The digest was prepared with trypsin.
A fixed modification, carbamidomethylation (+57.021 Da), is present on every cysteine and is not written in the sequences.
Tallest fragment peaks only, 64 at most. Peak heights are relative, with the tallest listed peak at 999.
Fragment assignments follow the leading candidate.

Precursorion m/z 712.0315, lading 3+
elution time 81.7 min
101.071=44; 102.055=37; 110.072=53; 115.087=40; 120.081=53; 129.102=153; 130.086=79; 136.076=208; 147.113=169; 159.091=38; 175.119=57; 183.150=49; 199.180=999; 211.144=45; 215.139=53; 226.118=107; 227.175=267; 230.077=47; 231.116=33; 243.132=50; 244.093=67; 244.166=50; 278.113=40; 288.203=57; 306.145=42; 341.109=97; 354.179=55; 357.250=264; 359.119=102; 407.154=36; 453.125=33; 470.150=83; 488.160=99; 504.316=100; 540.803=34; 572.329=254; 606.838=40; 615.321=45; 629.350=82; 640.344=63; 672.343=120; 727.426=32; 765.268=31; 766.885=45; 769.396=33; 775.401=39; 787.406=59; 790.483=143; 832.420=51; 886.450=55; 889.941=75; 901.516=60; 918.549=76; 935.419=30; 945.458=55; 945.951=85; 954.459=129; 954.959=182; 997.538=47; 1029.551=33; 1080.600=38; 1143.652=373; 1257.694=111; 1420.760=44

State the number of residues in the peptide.
Its length is 18 residues.

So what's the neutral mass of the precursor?
2133.073 Da, calculated as (m/z − 1.00728) × 3.

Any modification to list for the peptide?
Nope.

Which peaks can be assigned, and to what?
147.113: y1; 357.250: y3; 504.316: y4; 790.483: y7; 1143.652: y10; 572.329: y10++; 1257.694: y11; 629.350: y11++; 1420.760: y12; 775.401: y13++; 832.420: y14++; 889.941: y15++; 954.459: y16++; 227.175: b2; 129.102: y1-H2O; 130.086: y1-NH3; 901.516: y8-NH3; 766.885: y13-NH3++; 945.458: y16-H2O++; 945.951: y16-NH3++; 199.180: a2; 183.150: PI-CO internal; 211.144: PI internal; 215.139: IE-CO internal; 226.118: PQ internal; 230.077: DN internal; 243.132: IE internal; 244.093: NE internal; 278.113: YN internal; 341.109: EDN-H2O internal; 354.179: PQQ internal; 359.119: EDN internal; 407.154: NEY internal; 488.160: EDNE internal; 640.344: PQQGTK internal; 101.071: Imm-Q; 102.055: Imm-E; 120.081: Imm-F; 136.076: Imm-Y; 954.959: y16++ isotope

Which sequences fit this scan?
LIEDNEYNPQQGTKFPIK
Confidence: almost certain

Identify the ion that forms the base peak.
The peak at m/z 199.180 is assigned to a2, which represents the first 2 residues (LI), charge 1+, minus CO.